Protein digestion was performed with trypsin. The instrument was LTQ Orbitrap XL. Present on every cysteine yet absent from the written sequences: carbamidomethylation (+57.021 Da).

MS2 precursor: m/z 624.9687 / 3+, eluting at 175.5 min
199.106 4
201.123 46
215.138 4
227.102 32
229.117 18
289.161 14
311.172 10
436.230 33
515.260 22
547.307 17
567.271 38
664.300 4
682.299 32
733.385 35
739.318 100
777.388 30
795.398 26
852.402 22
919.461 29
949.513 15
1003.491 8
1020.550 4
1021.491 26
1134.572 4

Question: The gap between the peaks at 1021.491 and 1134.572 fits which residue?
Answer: Measured gap 113.081 versus residue mass 113.084: a match to leucine or isoleucine (L/I).

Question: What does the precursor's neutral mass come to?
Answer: 1871.884 Da [(m/z − 1.00728) × 3].

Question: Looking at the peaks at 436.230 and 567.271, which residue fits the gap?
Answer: Delta = 131.041; match: methionine (M) (residue mass 131.040).

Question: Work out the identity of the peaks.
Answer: 289.161 -> y3 +GGR | 436.230 -> y4 +F | 567.271 -> y5 +M | 682.299 -> y6 +D | 739.318 -> y7 +G | 852.402 -> y8 +I | 795.398 -> b7 | 1021.491 -> b9 +PE | 1134.572 -> b10 +I | 664.300 -> b6-H2O | 777.388 -> b7-H2O | 1003.491 -> b9-H2O | 215.138 -> a2 | 199.106 -> int. PE-CO | 227.102 -> int. PE

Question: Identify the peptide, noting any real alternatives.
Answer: ELTNHSLPEIGDMFGGR [strong]
Likely also present: LSQWWAEISK (2+), giving 201.123 -> b2 | 515.260 -> b4 | 547.307 -> y5 | 733.385 -> y6 | 919.461 -> y7